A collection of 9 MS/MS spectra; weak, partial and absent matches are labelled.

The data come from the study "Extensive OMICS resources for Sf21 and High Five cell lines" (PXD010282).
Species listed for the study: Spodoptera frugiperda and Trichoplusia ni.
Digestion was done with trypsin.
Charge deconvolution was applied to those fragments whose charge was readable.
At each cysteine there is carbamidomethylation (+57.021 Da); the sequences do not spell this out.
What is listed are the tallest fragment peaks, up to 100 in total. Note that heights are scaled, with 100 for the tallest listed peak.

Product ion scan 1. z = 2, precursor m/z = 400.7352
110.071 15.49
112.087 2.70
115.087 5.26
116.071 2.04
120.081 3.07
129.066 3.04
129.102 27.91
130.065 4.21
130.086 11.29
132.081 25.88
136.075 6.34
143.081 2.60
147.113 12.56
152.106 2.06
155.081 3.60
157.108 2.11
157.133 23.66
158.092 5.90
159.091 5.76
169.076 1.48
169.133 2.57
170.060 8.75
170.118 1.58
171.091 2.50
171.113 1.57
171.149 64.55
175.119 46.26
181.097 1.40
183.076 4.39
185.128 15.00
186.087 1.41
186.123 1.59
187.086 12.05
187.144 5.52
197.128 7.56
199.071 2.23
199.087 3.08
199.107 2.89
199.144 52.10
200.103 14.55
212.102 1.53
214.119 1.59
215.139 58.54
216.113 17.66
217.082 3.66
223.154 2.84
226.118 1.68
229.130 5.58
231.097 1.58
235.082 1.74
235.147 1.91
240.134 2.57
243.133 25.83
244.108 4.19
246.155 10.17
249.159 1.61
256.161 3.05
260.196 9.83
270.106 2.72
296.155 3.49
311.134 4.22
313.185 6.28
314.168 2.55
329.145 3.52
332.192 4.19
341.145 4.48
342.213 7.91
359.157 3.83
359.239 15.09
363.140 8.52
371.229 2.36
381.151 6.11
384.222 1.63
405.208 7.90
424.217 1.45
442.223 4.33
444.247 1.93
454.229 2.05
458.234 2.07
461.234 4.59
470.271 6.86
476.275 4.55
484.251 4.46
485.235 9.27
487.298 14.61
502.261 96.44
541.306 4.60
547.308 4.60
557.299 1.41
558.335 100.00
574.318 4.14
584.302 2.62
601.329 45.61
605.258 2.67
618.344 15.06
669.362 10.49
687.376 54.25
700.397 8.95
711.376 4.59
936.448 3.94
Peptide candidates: {"LEAQLAR": "probable, 95%"}
Peak assignments:
112.087,R-NH3 immonium
157.108,y1-H2O
158.092,y1-NH3
175.119,y1
215.139,a2
229.130,y2-NH3
243.133,b2
246.155,y2
311.134,int. EAQ-H2O
313.185,int. AQL
314.168,b3
329.145,int. EAQ
342.213,y3-NH3
359.239,y3
384.222,int. AQLA
424.217,b4-H2O
470.271,y4-NH3
487.298,y4
541.306,y5-NH3
558.335,y5
669.362,y6-H2O
687.376,y6

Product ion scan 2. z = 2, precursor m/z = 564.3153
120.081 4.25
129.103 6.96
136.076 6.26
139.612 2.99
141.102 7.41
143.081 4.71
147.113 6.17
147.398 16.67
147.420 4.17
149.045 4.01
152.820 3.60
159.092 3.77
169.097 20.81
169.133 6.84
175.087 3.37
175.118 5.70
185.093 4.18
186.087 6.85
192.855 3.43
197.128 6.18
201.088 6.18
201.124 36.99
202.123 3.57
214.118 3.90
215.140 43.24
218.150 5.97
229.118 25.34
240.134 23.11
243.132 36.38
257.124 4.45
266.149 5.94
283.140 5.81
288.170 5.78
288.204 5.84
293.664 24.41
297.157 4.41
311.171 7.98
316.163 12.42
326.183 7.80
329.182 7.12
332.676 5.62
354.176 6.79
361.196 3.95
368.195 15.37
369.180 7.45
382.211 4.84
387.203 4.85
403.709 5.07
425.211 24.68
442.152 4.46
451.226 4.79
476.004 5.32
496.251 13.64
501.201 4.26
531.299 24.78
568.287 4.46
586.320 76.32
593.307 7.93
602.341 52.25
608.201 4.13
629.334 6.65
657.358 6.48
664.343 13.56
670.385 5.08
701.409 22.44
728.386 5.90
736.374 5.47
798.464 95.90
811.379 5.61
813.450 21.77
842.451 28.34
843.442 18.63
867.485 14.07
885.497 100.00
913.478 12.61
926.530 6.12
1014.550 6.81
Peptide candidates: {"LESPVAGIWR": "confident, 99%"}
Peak assignments:
159.092,W immonium
175.118,y1
215.140,a2
243.132,b2
361.196,y2
531.299,y4
602.341,y5
701.409,y6
798.464,y7
867.485,y8-H2O
885.497,y8
1014.550,y9

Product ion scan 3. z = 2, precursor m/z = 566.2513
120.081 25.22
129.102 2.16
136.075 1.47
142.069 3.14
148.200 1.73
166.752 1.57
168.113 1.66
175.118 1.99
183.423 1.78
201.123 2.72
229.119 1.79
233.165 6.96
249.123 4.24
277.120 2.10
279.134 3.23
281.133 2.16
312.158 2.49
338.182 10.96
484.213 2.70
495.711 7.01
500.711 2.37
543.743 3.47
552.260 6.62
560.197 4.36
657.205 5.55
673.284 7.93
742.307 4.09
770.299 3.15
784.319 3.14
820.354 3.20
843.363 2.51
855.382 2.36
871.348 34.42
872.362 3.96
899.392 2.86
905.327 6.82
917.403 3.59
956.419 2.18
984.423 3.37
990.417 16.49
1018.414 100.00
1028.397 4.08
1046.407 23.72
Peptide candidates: not identified

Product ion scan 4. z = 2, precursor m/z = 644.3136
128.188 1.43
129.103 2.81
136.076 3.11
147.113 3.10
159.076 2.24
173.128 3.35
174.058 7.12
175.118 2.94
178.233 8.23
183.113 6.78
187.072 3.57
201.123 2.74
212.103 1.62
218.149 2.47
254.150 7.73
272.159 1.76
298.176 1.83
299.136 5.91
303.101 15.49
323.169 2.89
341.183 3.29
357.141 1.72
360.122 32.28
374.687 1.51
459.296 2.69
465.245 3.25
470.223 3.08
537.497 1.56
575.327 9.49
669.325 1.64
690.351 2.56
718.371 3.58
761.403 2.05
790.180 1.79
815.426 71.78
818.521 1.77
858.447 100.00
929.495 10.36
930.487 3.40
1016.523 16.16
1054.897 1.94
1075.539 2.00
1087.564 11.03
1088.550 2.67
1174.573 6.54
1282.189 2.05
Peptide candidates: {"(+42.01)-MEGLPSGDIQAK": "probable, 90%"}
Peak assignments:
129.103,y1-H2O
147.113,y1
174.058,b1
201.123,y2-NH3
218.149,y2
298.176,int. LPS
303.101,b2
357.141,int. PSGD
360.122,b3
459.296,y4
470.223,int. PSGDI
718.371,y7
815.426,y8

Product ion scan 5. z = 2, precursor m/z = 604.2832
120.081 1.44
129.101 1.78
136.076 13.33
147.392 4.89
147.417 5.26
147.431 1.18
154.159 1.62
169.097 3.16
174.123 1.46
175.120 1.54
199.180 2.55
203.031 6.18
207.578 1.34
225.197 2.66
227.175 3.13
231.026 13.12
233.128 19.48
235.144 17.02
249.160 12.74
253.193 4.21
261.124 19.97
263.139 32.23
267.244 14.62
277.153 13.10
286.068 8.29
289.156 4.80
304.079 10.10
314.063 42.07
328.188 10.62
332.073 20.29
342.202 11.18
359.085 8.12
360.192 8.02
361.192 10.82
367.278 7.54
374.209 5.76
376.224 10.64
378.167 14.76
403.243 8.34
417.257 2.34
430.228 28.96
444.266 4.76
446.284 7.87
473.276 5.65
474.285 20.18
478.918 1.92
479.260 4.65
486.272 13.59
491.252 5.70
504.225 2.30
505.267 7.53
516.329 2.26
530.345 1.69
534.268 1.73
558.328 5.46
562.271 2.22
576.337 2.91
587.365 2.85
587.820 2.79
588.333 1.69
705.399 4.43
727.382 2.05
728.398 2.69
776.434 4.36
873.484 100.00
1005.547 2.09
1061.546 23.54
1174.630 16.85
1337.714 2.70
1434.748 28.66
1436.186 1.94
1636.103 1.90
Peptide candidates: no peptide assigned

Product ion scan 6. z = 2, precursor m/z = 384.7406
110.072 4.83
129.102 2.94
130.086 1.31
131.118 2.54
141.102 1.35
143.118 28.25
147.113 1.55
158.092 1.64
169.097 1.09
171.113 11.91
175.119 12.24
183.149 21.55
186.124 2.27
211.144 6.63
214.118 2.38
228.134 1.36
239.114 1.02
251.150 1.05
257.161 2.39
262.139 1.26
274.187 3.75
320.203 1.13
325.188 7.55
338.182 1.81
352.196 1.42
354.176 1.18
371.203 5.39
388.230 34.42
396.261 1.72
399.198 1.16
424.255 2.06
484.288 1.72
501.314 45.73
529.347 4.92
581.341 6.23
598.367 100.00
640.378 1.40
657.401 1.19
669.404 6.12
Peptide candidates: {"VAPLNVR": "confident, 98%"}
Peak assignments:
141.102,int. AP-CO
143.118,a2
158.092,y1-NH3
169.097,int. AP
171.113,b2
175.119,y1
183.149,int. PL-CO
186.124,int. NV-CO
211.144,int. PL
214.118,int. NV
228.134,int. LN
257.161,y2-NH3
274.187,y2
325.188,int. PLN
371.203,y3-NH3
388.230,y3
424.255,int. PLNV
484.288,y4-NH3
501.314,y4
581.341,y5-NH3
598.367,y5
669.404,y6

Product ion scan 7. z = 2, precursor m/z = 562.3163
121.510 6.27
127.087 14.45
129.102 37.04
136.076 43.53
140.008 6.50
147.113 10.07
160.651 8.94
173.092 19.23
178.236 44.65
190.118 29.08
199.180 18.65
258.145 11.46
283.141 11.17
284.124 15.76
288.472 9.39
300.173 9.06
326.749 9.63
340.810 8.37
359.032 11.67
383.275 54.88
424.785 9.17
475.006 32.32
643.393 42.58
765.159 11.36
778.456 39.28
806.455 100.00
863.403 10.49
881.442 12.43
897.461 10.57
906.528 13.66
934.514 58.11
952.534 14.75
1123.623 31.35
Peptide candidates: unknown

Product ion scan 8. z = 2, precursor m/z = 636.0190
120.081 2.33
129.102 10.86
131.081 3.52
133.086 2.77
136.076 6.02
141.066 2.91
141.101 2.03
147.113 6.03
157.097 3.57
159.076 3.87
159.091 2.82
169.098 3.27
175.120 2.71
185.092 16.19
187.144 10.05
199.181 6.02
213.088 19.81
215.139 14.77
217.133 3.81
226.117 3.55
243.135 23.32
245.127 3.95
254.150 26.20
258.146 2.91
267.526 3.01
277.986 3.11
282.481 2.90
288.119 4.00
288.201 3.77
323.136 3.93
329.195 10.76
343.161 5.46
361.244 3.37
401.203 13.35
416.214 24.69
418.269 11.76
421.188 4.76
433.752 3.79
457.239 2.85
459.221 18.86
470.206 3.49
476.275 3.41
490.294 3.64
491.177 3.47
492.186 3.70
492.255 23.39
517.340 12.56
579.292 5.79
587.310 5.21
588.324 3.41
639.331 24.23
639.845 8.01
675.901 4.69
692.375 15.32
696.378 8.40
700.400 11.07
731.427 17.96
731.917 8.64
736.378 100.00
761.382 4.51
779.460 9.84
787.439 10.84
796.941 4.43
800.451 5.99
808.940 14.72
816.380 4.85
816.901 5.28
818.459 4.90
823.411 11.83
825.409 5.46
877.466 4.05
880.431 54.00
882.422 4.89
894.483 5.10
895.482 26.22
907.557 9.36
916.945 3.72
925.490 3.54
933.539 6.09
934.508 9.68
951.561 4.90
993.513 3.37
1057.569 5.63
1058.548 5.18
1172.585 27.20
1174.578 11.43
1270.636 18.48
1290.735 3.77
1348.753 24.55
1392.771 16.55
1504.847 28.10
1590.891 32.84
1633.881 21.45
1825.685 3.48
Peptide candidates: unknown

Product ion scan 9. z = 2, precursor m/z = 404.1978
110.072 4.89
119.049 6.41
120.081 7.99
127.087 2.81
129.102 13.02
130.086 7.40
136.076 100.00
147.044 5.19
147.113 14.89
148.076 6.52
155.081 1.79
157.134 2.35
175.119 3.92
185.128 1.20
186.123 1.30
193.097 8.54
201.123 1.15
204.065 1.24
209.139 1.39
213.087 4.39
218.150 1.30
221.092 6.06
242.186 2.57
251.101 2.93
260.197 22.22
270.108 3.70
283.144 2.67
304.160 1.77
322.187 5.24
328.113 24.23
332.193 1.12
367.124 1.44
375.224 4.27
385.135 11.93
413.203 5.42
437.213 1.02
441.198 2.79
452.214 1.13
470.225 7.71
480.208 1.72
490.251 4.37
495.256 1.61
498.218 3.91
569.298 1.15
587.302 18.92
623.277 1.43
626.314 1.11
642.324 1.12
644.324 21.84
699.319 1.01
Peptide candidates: {"YGPDDIK": "probable, 95%"}
Peak assignments:
127.087,int. GP-CO
129.102,y1-H2O
130.086,y1-NH3
136.076,Y immonium
147.113,y1
155.081,int. GP
193.097,a2
213.087,int. PD
221.092,b2
242.186,y2-H2O
260.197,y2
270.108,int. GPD
328.113,int. PDD
375.224,y3
385.135,int. GPDD
441.198,int. PDDI
490.251,y4
569.298,y5-H2O
587.302,y5
626.314,y6-H2O
644.324,y6